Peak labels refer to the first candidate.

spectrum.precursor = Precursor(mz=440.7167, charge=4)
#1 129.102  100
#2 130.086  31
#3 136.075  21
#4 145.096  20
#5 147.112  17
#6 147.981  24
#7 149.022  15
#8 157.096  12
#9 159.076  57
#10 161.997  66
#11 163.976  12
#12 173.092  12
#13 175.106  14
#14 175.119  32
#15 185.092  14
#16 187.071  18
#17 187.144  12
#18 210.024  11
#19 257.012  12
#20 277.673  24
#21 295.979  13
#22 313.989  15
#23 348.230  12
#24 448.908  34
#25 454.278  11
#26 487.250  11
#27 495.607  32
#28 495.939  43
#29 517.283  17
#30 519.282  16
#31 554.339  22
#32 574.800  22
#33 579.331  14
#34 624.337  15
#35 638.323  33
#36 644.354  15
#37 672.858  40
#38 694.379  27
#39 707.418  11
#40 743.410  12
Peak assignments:
175.119 → y1
554.339 → y5
277.673 → y5++
517.283 → y9++
574.800 → y10++
624.337 → y11++
672.858 → y12++
448.908 → y12+++
487.250 → y13+++
187.071 → b2
159.076 → a2
Candidate peptides:
  DANDPVDDRHAPPGKR - near certain
Modifications: none
Molecular formula: C72H114N26O26
Precursor error: -1.2 ppm
Matched intensity: 31%
Cleavages seen: 8 of 15
Neutral mass: 1758.838 Da
Residues whose order the peaks leave open: D1-A2, D8-A11, P12-K15

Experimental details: Species in the dataset: Homo sapiens and Mus musculus. For digestion, trypsin was used. Instrument = Q Exactive.